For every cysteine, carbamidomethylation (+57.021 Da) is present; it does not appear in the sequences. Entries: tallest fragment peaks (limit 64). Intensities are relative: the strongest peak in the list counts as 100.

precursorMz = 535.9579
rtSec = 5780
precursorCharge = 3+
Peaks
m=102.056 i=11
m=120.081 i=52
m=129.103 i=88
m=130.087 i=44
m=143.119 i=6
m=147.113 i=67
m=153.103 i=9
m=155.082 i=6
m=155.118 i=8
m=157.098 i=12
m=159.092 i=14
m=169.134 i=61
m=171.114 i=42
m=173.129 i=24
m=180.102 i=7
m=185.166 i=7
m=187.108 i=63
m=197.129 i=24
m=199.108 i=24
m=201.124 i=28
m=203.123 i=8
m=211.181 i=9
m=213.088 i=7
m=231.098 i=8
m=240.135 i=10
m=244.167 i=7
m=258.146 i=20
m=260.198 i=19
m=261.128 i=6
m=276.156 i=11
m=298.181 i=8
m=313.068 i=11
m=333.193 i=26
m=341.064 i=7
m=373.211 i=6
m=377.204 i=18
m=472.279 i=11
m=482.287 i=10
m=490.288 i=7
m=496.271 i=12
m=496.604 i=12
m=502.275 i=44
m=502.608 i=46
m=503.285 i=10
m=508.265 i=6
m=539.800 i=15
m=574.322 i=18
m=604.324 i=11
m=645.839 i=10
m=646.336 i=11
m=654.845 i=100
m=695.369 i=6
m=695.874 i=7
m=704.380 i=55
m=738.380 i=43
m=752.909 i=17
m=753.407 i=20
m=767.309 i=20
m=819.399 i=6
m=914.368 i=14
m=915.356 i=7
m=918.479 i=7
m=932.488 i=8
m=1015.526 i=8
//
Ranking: {"TPVTEDRFGILTEK": "very high, 99%"}
Mods: none; Calculated monoisotopic mass: 1604.8410 Da; Protein: Electron transfer flavoprotein-ubiquinone oxidoreductase, mitochondrial (ETFDH, Q16134); Species: Homo sapiens; Precursor neutral mass: 1604.852 Da; Order taken from the database: R7-I10
Ion assignments:
mz,ion
102.06,Imm-E
120.08,Imm-F
129.10,y1-18
130.09,y1-17
147.11,y1
169.13,internal PV-28
171.11,a2
173.13,internal VT-28
180.10,y3-18^2
197.13,internal PV
199.11,b2
201.12,internal VT
213.09,internal TE-18
231.10,internal TE
258.15,y2-18
276.16,y2
377.20,y3
472.28,y4-18
482.29,y8^2
490.29,y4
502.28,y13^3
502.61,y13^3 13C
539.80,y9^2
604.32,y10^2
645.84,y11-18^2
646.34,y11-17^2
654.85,y11^2
695.37,y12-18^2
695.87,y12-17^2
704.38,y12^2
752.91,y13^2
753.41,y13^2 13C

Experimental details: The sample was taken from Homo sapiens. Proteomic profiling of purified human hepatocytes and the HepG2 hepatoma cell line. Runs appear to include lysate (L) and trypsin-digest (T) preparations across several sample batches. Conditions of this sample: method: Q Exactive, LC-MS/MS. Fragmentation type: HCD.